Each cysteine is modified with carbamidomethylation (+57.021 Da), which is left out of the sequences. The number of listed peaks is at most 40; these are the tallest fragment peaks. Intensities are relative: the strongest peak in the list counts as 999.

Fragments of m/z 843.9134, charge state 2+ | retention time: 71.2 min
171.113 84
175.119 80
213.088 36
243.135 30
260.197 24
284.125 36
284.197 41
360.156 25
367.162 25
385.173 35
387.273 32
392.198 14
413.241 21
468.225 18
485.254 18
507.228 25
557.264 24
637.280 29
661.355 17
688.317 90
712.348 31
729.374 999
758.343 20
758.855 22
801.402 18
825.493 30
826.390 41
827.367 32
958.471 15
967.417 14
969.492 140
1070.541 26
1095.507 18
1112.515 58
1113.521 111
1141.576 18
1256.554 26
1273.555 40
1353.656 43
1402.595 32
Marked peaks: {"688.317": "y6", "801.402": "y7 +L", "969.492": "y9 +PA", "485.254": "y9^2", "1070.541": "y10 +T", "1141.576": "y11 +A", "1353.656": "y13 +PD", "171.113": "b2 +AV"}
Suggested sequence: AVYPDATPALPEDAEK
Chance of being right: 90%
Modified residues: none; Formula: C75H115N17O27; Calculated monoisotopic mass: 1685.8148 Da; Mass error: -1.5 ppm; Explained intensity: 18%; Backbone bonds with an ion: 7 of 15; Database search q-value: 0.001; Protein: NADH dehydrogenase [ubiquinone] 1 alpha subcomplex subunit 8 (101742612, A0A8R2AV57); Position in protein: 147-162; Organism: Bombyx mori

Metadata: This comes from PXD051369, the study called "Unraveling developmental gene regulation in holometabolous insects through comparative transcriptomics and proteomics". The sample comes from Bombyx mori. Recorded for this sample: material: whole animal; time: pupa, day 3 post-pupation; stage: pupa. Protein digestion was performed with trypsin. Instrument: Orbitrap Exploris 480; fragmentation: HCD.